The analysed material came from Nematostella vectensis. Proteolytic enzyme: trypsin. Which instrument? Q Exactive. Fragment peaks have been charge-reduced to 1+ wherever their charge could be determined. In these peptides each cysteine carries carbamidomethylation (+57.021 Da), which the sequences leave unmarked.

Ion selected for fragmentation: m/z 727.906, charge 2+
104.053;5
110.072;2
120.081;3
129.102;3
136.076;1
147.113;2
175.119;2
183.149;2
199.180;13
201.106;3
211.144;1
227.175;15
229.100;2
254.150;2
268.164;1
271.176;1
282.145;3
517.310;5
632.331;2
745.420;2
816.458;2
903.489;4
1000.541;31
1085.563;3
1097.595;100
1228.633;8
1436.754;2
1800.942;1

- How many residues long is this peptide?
  13 residues long.

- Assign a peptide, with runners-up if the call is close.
  IIMPPSALDQLTR (near certain, 99%)

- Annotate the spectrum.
  104.053: imm. M | 175.119: y1 | 199.180: a2 | 201.106: int MP-CO | 227.175: b2 | 229.100: int MP | 282.145: int PPS | 517.310: y4 | 632.331: y5 | 745.420: y6 | 816.458: y7 | 903.489: y8 | 1000.541: y9 | 1097.595: y10 | 1228.633: y11

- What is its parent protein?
  Ubiquitin fusion degradation protein 1 homolog (NEMVEDRAFT_v1g189007, A7SET4), residues 40 to 52 (not unique: other genes encoding it, 1).

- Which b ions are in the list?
  b2.

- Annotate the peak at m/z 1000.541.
  The ion y9 accounts for m/z 1000.541: the last 9 residues (PSALDQLTR), charge 1+.

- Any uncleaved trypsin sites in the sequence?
  Zero missed sites.